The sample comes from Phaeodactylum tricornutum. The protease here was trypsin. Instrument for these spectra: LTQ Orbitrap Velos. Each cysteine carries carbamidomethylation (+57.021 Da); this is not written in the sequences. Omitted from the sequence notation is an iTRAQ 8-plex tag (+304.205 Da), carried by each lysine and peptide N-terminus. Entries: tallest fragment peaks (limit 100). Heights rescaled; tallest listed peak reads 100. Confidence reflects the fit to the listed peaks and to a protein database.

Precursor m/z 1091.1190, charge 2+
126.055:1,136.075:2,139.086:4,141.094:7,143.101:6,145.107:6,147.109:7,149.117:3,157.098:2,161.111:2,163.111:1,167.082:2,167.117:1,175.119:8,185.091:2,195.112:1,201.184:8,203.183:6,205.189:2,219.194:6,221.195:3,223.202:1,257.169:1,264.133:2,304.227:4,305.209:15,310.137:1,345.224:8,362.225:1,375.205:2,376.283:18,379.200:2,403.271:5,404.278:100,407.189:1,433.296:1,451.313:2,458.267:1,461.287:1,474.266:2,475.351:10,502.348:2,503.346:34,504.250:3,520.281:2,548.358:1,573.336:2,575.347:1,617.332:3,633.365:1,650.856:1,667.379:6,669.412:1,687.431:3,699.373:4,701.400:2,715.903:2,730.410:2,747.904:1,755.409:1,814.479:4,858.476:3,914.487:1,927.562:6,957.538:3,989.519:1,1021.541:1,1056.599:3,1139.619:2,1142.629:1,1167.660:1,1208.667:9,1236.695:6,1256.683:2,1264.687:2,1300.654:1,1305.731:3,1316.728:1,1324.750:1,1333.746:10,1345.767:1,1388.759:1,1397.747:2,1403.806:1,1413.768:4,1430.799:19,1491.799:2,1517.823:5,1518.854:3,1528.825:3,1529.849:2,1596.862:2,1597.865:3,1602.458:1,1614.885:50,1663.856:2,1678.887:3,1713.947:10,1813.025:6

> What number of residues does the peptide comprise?
The peptide is 17 residues long.

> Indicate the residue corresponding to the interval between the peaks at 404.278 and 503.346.
Observed difference: 99.068. Matching residue: valine (V). Residue mass: 99.068.

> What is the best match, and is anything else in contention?
VVPSPPPM[Oxidation]EILQVEAVR (prob. 0.99)

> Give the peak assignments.
157.098 (PS-CO internal), 167.082 (PS-H2O internal), 167.117 (PP-CO internal), 175.119 (y1), 185.091 (PS internal), 195.112 (PP internal), 345.224 (y3), 376.283 (a1), 379.200 (PSPP internal), 404.278 (b1), 474.266 (y4), 475.351 (a2), 503.346 (b2), 573.336 (y5), 650.856 (y11++), 667.379 (y12-CH4SO++), 687.431 (b4), 699.373 (y12++), 701.400 (y6), 715.903 (y13-CH4SO++), 747.904 (y13++), 814.479 (y7), 927.562 (y8), 1056.599 (y9), 1236.695 (y11-CH4SO), 1333.746 (y12-CH4SO), 1397.747 (y12), 1430.799 (y13-CH4SO), 1517.823 (y14-CH4SO), 1614.885 (y15-CH4SO), 1678.887 (y15), 1713.947 (y16-CH4SO)